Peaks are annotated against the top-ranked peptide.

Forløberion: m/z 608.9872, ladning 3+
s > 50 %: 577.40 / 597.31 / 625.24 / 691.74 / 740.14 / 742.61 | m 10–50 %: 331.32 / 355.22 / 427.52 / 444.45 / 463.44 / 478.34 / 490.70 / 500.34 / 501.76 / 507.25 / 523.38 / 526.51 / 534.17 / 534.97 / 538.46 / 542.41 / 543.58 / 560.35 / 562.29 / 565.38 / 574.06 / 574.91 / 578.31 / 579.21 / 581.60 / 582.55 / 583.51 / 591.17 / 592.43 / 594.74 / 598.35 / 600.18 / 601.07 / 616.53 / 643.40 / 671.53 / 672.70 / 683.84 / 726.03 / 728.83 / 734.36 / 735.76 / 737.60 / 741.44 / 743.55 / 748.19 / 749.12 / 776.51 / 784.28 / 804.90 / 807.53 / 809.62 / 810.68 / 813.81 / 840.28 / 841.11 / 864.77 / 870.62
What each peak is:
y3 +LAK	331.32
y4 +I	444.45
y6 +NL	671.53
y7 +A	742.61
y8 +Q	870.62
y10^2 +SQ	543.58
y11^2 +Y	625.24
b5	577.40
b8^2 +YSQ	478.34
b9^2 +Q	542.41
b12^2 +ANL	691.74
b13^2 +I	748.19
b14^2 +L	804.90
b15^2 +A	840.28
b5-NH3	560.35
b5 iso1	578.31
y7 iso1	743.55
First choice: YADNIYSQQANLILAK [good, 90%]
Formula: C82H129N21O26 | Precursor mass error: -1.1 ppm | Intensity explained: 40% | Bonds covered: 9 of 15 | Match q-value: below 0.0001 | Observed mass: 1823.940 Da

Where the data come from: The study's record names Bathymodiolus thermophilus and Bathymodiolus azoricus. Conditions of this sample: material: gill tissue. Proteins were cut into peptides with trypsin. Fragment m/z values are accurate only to about 0.5.